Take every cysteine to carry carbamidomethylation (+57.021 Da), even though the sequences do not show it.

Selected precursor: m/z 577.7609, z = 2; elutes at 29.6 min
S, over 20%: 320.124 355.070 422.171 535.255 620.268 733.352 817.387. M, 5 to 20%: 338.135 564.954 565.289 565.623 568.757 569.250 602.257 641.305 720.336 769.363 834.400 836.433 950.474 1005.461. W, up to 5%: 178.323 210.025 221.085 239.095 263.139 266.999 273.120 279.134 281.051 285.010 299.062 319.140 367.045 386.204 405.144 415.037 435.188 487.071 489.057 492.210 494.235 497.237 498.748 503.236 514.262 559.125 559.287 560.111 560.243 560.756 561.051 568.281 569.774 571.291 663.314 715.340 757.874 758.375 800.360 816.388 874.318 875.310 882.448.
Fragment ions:
* 422.171 = y4
* 535.255 = y5
* 663.314 = y6
* 720.336 = y7
* 817.387 = y8
* 338.135 = b3
* 435.188 = b4
* 492.210 = b5
* 620.268 = b6
* 733.352 = b7
* 834.400 = b8
* 1005.461 = b10
* 405.144 = y4-NH3
* 800.360 = y8-NH3
* 320.124 = b3-H2O
* 602.257 = b6-H2O
* 715.340 = b7-H2O
* 816.388 = b8-H2O
* 568.757 = parent-H2O++
* 569.250 = parent-NH3++
* 273.120 = TGN internal
* 386.204 = ITGN internal
Interpretation: SSYPGQITGNM - 0.99
Modified residues: none; Chemical formula: C48H75N13O18S; Intensity explained: 67%; Backbone bonds with an ion: 7 of 10; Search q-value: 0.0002; Protein: Trypsin (P00761); Protein positions: 158-168; Protein's organism: Sus scrofa; Termini: one end was not made by the enzyme

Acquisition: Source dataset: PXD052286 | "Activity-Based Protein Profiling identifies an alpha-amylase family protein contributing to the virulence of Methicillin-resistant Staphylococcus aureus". The biological material was derived from Staphylococcus aureus. The peptides result from digestion with trypsin. Instrument: LTQ Orbitrap (fragmentation by CID).